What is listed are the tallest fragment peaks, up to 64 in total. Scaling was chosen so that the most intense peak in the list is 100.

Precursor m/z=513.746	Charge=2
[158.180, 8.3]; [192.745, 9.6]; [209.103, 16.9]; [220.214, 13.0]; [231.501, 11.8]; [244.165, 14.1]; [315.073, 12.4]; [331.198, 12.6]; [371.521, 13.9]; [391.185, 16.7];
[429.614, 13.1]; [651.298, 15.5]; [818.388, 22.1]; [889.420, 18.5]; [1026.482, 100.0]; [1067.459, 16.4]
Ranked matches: {"HASSSPESPK": "90%"}
Calculated monoisotopic mass: 1025.4778 Da
Intensity explained: 59%
Neutral mass: 1025.477 Da
Ions assigned: 244.165 y2 | 331.198 y3 | 818.388 y8 | 889.420 y9 | 209.103 b2 | 1026.482 p

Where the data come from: Sample species: Homo sapiens. The sample: strain: HCT116; material: cells; treatment: doxorubicin and biotin; dose: doxorubicin 1 µM; biotin 50 µM; time: 24 h; medium: McCoy's 5A with dialyzed FBS; extract: streptavidin enrichment of biotinylated proteins. Enzymatic digestion was performed using trypsin. Spectrometer: Q Exactive. The software merged each recognised isotope cluster into one peak at charge 1.